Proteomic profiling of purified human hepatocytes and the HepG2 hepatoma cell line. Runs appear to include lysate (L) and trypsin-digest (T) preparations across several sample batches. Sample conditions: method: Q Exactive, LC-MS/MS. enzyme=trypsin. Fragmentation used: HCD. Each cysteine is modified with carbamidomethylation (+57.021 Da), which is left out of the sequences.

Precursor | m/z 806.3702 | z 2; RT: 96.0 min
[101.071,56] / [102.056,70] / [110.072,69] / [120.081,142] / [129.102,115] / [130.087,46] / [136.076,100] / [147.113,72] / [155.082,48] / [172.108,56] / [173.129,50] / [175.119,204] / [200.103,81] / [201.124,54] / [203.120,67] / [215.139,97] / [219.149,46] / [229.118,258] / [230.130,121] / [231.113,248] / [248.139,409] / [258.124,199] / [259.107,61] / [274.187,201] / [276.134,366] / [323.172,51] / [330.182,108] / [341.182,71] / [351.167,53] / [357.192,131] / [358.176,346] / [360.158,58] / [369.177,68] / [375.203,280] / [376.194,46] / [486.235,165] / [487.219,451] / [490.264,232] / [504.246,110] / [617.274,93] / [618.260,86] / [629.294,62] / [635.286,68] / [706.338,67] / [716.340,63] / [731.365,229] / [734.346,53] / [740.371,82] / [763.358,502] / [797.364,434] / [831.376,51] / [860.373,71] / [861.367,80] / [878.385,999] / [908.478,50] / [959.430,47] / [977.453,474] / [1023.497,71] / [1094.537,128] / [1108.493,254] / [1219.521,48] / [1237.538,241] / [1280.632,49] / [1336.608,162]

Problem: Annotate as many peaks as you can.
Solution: y1 175.119, y2 274.187, y4 490.264, y6 706.338, y7 763.358, y8 878.385, y9 977.453, y10 1108.493, y11 1237.538, y12 1336.608, b2 276.134, b3 375.203, b4 504.246, b5 635.286, y8-H2O 860.373, y8-NH3 861.367, y11-H2O 1219.521, b2-H2O 258.124, b2-NH3 259.107, b3-H2O 357.192, b3-NH3 358.176, b4-H2O 486.235, b4-NH3 487.219, b5-H2O 617.274, b5-NH3 618.260, b6-H2O 716.340, b7-H2O 831.376, a1 101.071, a2 248.139, precursor-H2O++ 797.364, int VE-CO 201.124, int VE 229.118, int VEM 360.158, imm(E) 102.056, imm(F) 120.081

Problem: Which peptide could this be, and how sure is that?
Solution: QFVEMVN(deam)GTDSEVR - confident

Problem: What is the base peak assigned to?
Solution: The peak at m/z 878.385 is the ion y8, which here means the last 8 residues (NGTDSEVR), charge 1+.